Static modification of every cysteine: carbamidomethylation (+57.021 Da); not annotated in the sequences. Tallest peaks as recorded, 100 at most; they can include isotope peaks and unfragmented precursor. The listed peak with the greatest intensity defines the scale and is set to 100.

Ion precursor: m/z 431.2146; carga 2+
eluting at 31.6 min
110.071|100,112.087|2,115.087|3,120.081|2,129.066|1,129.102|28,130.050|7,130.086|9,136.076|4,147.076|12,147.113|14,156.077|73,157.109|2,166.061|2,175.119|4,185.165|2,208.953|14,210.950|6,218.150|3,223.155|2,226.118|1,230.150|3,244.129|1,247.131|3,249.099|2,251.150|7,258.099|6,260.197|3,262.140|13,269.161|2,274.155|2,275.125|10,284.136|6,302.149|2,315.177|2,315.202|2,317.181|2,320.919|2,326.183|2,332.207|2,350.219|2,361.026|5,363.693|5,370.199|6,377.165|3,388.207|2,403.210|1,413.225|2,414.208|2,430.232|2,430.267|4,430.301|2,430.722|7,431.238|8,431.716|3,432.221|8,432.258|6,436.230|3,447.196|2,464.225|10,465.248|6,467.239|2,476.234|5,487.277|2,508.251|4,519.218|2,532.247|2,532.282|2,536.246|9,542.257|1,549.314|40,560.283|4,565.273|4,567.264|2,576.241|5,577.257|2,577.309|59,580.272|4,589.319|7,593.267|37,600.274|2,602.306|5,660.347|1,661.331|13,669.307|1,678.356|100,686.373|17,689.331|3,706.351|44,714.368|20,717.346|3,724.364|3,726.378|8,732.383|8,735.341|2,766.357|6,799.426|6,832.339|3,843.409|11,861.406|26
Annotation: H immonium at 110.071, R-NH3 immonium at 112.087, Y immonium at 136.076, y1+ at 156.077, y2-H2O+ at 251.150, y2+ at 269.161, y3+ at 326.183, a4+ at 508.251, b4-NH3+ at 519.218, b4+ at 536.246, y5+ at 542.257, a5+ at 565.273, b5-NH3+ at 576.241, b5+ at 593.267, a6+ at 678.356, b6-NH3+ at 689.331, b6+ at 706.351
Best candidate: RYSEGLH - very likely, 95%
Elemental formula: C37H56N12O12 | Precursor mass error: +0.7 ppm | Explained intensity: 43% | Bonds covered: 4 of 6 | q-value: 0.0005 | Precursor neutral mass: 860.415 Da | Residues the ladder does not order: R1-Y2, S3-E4

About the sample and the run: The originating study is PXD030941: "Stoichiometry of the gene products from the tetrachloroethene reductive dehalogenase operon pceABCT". Protease used: trypsin. Instrument | Orbitrap Exploris 480.